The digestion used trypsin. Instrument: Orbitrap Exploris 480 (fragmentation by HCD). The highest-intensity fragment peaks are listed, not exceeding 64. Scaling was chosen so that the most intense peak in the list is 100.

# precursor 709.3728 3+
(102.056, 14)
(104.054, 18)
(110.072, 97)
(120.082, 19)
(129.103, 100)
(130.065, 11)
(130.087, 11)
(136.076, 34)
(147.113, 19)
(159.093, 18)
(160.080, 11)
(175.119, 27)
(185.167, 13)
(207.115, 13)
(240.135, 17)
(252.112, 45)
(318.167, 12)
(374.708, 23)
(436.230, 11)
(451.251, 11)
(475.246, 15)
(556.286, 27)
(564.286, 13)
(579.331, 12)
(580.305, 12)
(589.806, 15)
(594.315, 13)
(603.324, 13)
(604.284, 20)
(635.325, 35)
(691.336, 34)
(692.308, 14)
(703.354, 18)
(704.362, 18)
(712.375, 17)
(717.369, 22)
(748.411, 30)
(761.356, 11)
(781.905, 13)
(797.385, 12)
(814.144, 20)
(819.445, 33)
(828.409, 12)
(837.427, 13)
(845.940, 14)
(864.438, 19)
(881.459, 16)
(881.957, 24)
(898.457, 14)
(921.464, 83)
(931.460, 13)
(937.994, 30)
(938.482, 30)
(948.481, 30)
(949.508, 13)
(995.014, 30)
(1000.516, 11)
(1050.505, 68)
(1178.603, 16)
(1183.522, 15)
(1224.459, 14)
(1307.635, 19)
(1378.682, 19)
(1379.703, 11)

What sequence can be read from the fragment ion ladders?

The precursor, m/z 709.3728 with charge state 3+, has neutral mass 2125.097 Da.

Stepping through the y ions from the C-terminus, beginning from water plus a proton (19.018):
y1 175.119: +156.101 = R
y3 475.246: +300.127 = maybe H + Y, or N + W; order not shown
y4 604.284: +129.038 = E
y5 717.369: +113.085 = L/I
y6 864.438: +147.069 = F
y7 921.464: +57.026 = G
y8 1050.505: +129.041 = E
y9 1178.603: +128.098 = K
y10 1307.635: +129.032 = E
y11 1378.682: +71.047 = A
Delta (MH+ - last y): 747.42 = a gap of unknown composition

b series from the N-terminal end, starting value H+ (1.007):
b2 252.112: +251.105 = maybe H + N; order not shown
b4 436.230: +184.118 = maybe A + L/I; order not shown
b5 564.286: +128.056 = Q
b6 635.325: +71.039 = A
b7 748.411: +113.086 = L/I
b8 819.445: +71.034 = A
b9 948.481: +129.036 = E

These steps get as far as <251.105><184.118>QALAEKEGFLE<300.127>R, leaving the gaps open. Leu and Ile weigh the same, so both are written L.

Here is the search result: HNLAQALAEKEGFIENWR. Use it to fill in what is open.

HN weighs 251.102, for the gap of 251.105.
LA weighs 184.121, for the gap of 184.118.
NW weighs 300.122, for the gap of 300.127.
Total: 2125.070 Da calculated, 2125.097 Da from the precursor.

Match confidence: very likely, 90%
Fragment matches:
| m/z | ion |
|---|---|
| 175.119 | y1 |
| 475.246 | y3 |
| 604.284 | y4 |
| 717.369 | y5 |
| 864.438 | y6 |
| 921.464 | y7 |
| 1050.505 | y8 |
| 1178.603 | y9 |
| 589.806 | y9^2+ |
| 1307.635 | y10 |
| 1378.682 | y11 |
| 781.905 | y13^2+ |
| 845.940 | y14^2+ |
| 881.459 | y15^2+ |
| 937.994 | y16^2+ |
| 995.014 | y17^2+ |
| 252.112 | b2 |
| 436.230 | b4 |
| 564.286 | b5 |
| 635.325 | b6 |
| 318.167 | b6^2+ |
| 748.411 | b7 |
| 374.708 | b7^2+ |
| 819.445 | b8 |
| 948.481 | b9 |
| 603.324 | b11^2+ |
| 837.427 | y14-NH3^2+ |
| 931.460 | b9-NH3 |
| 594.315 | b11-H2O^2+ |
| 703.354 | p-H2O^3+ |
| 102.056 | immonium E |
| 110.072 | immonium H |
| 120.082 | immonium F |
| 159.093 | immonium W |
| 881.957 | y15^2+ isotope |